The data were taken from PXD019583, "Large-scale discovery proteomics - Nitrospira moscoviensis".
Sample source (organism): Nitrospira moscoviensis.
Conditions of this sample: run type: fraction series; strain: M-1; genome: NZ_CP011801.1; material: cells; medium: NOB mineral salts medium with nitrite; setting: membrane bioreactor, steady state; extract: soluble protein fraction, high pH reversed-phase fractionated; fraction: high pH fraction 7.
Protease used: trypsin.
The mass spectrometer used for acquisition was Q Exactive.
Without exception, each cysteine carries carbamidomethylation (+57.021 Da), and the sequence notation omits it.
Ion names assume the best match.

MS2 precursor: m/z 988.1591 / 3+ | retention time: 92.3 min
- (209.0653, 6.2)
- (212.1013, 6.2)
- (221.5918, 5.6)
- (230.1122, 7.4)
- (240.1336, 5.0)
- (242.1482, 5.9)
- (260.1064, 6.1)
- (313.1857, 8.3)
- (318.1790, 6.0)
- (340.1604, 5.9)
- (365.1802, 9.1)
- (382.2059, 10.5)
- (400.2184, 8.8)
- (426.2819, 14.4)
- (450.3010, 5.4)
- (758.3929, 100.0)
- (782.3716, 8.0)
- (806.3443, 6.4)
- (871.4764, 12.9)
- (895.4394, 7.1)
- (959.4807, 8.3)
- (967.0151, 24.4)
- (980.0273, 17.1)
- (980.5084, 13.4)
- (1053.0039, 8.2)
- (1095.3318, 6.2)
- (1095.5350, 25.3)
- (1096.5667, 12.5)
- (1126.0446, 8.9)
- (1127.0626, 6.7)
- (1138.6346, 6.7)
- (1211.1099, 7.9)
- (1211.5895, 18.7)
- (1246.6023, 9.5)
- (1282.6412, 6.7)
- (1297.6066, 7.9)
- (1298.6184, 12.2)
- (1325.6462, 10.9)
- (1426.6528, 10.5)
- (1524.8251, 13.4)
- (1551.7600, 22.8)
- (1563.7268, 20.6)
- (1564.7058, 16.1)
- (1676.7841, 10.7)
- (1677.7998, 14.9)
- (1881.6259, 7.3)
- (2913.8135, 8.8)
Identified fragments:
y7	758.3929
y8 +I	871.4764
y12	1297.6066
y13 +E	1426.6528
y14 +H	1563.7268
y14 2+	782.3716
y15 +L	1676.7841
y16 2+ +I	895.4394
y17 2+ +Q	959.4807
y20 2+ +FAD	1126.0446
y22 2+ +GL	1211.1099
y23 2+ +A	1246.6023
y25 2+ +SA	1325.6462
b3 +AQL	313.1857
b4 +S	400.2184
b4-H2O	382.2059
int SAA-H2O	212.1013
int SAA	230.1122
int QL	242.1482
int GLF	318.1790
y12 iso1	1298.6184
y15 iso1	1677.7998
Plausible peptides:
  AQLSAAGLFADQILHESDSHIPAGATWR (90%)
PTMs: none; Elemental formula: C131H200N38O41; Precursor error: -6.0 ppm; Share of listed intensity explained: 52%; Backbone bonds with an ion: 13 of 27; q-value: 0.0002; Taxon: Nitrospira moscoviensis; Precursor neutral mass: 2961.455 Da; Order not shown by the fragments: A1-L3, G7-L8, F9-D11, S17-H20, P22-R28